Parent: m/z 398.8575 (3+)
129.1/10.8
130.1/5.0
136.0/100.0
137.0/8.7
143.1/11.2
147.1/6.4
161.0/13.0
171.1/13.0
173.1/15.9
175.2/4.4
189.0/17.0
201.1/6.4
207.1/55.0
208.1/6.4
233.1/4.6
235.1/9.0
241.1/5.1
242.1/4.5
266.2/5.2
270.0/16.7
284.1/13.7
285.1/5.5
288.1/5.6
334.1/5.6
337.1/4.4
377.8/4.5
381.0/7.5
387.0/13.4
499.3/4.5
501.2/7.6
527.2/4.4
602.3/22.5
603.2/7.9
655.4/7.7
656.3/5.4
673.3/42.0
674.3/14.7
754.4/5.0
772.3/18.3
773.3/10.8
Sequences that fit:
1. AYSTVATNCHK [almost certain]
Elemental formula: C50H79N15O17S | Bonds covered: 7 of 10 | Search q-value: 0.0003 | Source protein: Titin (Ttn, A2ASS6) | Residues: 23786-23796 | Protein's organism: Mus musculus | Measured neutral mass: 1193.551 Da
Ion assignments:
| m/z | ion |
|---|---|
| 136.0 | immonium Y |
| 207.1 | a2 |
| 673.3 | y6 |
| 602.3 | y5 |
| 772.3 | y7 |
| 674.3 | y6 isotope |
| 284.1 | y2 |
| 387.0 | y7 2+ or y3 |
| 143.1 | y2 2+ |
| 773.3 | y7 isotope |
| 129.1 | y1-H2O |
| 235.1 | b2 |
| 603.2 | y5 isotope |
| 501.2 | y4 |
| 147.1 | y1 |
| 288.1 | b6-H2O 2+ |
| 266.2 | y2-H2O |
| 377.8 | y7-H2O 2+ |
| 337.1 | y6 2+ |

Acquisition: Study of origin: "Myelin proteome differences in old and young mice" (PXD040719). The sample under study is from Mus musculus. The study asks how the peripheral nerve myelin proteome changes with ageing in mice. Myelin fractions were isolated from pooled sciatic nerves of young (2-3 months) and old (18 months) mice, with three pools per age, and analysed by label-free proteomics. Sample conditions: strain: C57BL/6J; material: sciatic nerve myelin fraction (pooled nerves); extract: myelin isolated by sucrose gradient ultracentrifugation. The sample was digested using trypsin. Fragmentation by HCD; spectra measured on Orbitrap Fusion Lumos. Fragment masses are of low resolution, good to about 0.5 m/z.